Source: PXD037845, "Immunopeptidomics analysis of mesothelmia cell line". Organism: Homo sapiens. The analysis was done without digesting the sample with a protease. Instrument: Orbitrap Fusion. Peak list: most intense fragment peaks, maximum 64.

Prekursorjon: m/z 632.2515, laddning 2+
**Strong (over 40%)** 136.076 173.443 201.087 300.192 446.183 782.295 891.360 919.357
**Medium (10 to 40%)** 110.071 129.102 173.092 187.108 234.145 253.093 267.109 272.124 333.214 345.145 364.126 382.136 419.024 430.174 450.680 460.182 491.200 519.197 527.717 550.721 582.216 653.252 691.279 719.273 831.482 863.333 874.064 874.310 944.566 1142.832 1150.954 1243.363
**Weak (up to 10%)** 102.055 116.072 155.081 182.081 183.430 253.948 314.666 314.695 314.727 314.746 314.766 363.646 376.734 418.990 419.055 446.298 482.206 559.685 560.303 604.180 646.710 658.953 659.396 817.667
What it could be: {"AEAEHDEHYY": 0.99}
PTMs: none; Calculated monoisotopic mass: 1262.4840 Da; Error: +3.5 ppm; Explained intensity: 47%; Protein: RNA polymerase-associated protein CTR9 homolog (CTR9, Q6PD62); Residues: 483-492; Observed mass: 1262.488 Da; Order taken from the database: A1-E2
Peak labels: 136.076: imm(Y); 919.357: b8; 782.295: b7; 201.087: b2; 891.360: a8; 173.092: a2; 110.071: imm(H); 863.333: y6; 382.136: internal-EHD; 460.182: b8^2+; 653.252: b6; 345.145: y2; 519.197: internal-HDEH; 272.124: b3; 430.174: internal-EHY; 364.126: internal-EHD-H2O; 482.206: y3; 102.055: imm(E); 363.646: y5^2+; 182.081: y1